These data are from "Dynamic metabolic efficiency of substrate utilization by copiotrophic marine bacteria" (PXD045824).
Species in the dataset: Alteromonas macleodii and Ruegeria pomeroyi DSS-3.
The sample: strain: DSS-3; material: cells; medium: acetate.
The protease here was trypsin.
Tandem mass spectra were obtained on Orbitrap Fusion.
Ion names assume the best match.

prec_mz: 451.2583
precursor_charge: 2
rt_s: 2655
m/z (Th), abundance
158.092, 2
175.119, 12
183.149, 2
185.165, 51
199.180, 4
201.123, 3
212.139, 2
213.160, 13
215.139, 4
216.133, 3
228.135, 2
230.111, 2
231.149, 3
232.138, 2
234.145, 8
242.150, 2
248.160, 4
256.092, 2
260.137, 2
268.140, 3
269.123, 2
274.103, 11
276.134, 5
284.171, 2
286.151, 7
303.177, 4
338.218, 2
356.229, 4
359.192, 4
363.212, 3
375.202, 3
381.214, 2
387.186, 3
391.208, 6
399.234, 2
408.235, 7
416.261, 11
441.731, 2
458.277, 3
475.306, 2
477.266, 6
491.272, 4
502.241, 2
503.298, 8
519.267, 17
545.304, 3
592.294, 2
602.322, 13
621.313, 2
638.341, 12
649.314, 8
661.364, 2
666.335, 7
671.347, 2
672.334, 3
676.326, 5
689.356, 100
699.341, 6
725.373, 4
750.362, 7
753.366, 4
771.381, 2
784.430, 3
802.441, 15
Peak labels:
158.092: y1-NH3
175.119: y1
185.165: a2
201.123: internal-LS
213.160: b2
242.150: internal-IQ
256.092: internal-SGE-H2O
274.103: internal-SGE
286.151: y2-NH3
303.177: y2
387.186: internal-LSGE
399.234: y3-NH3
416.261: y3
545.304: y4
602.322: y5
671.347: y6-H2O
672.334: y6-NH3
689.356: y6
784.430: y7-H2O
802.441: y7
Best hit: VLSGEIQR
Confidence: 0.99
Modified residues: none
Chemical formula: C38H68N12O13
Monoisotopic mass: 900.5029 Da
Bond coverage: 7 of 7
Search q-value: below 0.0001
Precursor neutral mass: 900.502 Da
Apparently also in the isolation window: RSFQFSK [z=2] - y2 234.145, y3 381.214, b3 391.208, b4 519.267, b5 666.335, b6 753.366